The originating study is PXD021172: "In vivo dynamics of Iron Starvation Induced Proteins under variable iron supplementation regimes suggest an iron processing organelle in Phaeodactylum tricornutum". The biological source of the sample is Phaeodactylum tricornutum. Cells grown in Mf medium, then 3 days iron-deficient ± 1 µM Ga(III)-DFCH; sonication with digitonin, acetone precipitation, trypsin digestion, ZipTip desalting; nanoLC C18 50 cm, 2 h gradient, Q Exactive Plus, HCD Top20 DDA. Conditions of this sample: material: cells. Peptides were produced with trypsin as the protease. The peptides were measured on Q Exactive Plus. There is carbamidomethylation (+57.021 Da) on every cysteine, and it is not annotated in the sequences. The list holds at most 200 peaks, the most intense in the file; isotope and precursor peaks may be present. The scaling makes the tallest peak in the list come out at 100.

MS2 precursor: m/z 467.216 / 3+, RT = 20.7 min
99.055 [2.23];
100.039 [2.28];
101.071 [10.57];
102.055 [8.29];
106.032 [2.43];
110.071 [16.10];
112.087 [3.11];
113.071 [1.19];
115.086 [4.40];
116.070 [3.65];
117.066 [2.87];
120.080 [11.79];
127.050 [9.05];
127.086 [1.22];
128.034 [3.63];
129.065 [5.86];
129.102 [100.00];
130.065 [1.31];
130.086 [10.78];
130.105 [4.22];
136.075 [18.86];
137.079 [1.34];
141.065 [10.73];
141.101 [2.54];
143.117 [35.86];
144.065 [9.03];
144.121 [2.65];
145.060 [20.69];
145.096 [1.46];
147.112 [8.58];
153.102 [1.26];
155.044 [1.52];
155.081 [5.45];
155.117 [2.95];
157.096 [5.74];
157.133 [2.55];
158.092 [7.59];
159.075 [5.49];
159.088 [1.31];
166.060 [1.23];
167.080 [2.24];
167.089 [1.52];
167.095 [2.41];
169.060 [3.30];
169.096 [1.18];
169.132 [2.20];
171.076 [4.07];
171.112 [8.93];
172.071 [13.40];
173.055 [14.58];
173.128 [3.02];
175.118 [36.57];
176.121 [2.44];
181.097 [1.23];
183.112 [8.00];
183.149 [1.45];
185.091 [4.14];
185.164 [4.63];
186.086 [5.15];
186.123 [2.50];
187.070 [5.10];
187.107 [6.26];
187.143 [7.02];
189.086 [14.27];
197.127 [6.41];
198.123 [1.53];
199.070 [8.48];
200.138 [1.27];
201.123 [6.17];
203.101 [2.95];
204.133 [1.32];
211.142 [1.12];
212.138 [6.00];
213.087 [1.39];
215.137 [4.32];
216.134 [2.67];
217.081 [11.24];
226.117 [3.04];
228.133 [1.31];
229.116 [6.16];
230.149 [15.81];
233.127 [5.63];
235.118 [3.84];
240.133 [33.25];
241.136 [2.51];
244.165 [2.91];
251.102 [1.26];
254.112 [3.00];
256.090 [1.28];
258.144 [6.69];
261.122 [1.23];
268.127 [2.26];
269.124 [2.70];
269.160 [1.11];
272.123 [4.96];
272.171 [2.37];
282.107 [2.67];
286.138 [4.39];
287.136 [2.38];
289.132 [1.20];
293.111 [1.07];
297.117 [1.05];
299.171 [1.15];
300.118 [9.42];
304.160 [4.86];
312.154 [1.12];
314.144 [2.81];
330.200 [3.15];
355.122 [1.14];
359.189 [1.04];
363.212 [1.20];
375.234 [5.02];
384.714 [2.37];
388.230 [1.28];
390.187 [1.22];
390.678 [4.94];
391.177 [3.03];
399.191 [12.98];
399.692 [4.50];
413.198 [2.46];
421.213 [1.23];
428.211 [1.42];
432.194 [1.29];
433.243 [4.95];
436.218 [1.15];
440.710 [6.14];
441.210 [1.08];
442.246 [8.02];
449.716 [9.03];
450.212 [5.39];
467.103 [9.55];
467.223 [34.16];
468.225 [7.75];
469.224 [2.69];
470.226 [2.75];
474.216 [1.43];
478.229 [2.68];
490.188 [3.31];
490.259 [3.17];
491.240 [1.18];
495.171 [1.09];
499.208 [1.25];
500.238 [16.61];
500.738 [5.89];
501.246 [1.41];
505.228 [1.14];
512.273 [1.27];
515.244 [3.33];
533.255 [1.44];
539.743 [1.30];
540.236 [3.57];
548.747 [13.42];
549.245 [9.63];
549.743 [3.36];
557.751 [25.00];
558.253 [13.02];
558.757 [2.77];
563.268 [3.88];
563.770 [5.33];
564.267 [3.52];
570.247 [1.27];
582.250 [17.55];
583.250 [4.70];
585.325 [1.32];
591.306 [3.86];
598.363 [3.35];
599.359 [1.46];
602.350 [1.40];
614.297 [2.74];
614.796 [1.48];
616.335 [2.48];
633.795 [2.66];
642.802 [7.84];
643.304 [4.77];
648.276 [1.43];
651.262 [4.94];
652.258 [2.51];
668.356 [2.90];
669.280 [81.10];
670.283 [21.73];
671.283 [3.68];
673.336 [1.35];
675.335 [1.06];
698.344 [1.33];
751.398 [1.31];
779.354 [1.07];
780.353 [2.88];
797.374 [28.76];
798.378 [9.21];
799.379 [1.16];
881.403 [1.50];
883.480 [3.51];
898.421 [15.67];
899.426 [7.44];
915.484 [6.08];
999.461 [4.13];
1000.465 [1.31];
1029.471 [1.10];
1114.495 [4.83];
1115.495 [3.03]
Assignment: N(deam)GIDTTKSDYER
Match probability: 0.99
Mods: deamidation on N1; Theoretical neutral mass: 1398.6263 Da; Bonds covered: 10 of 11; Source protein: Mitochondria-targeted chaperonin (CPN60_1, B7FQ72); Location: 375-386; Protein's organism: Phaeodactylum tricornutum; Observed mass: 1398.626 Da; Residues the ladder does not order: D9-Y10
Annotation:
175.118 → y1
304.160 → y2
582.250 → y4
669.280 → y5
797.374 → y6
399.191 → y6(2+)
898.421 → y7
449.716 → y7(2+)
999.461 → y8
500.238 → y8(2+)
1114.495 → y9
557.751 → y9(2+)
614.297 → y10(2+)
642.802 → y11(2+)
173.055 → b2
286.138 → b3
158.092 → y1-17
287.136 → y2-17
652.258 → y5-17
780.353 → y6-17
390.187 → y6-18(2+)
390.678 → y6-17(2+)
881.403 → y7-17
440.710 → y7-18(2+)
633.795 → y11-18(2+)
155.044 → b2-18
268.127 → b3-18
145.060 → a2
258.144 → a3
495.171 → SDYE internal
102.055 → Imm-E
112.087 → Imm-R-17
136.075 → Imm-Y
137.079 → Imm-Y 13C
176.121 → y1 13C
391.177 → y6-17(2+) 13C
399.692 → y6(2+) 13C
441.210 → y7-18(2+) 13C
500.738 → y8(2+) 13C
558.253 → y9(2+) 13C
558.757 → y9(2+) 13C2
583.250 → y4 13C
614.796 → y10(2+) 13C
643.304 → y11(2+) 13C
670.283 → y5 13C
671.283 → y5 13C2
798.378 → y6 13C
799.379 → y6 13C2
899.426 → y7 13C
1000.465 → y8 13C
1115.495 → y9 13C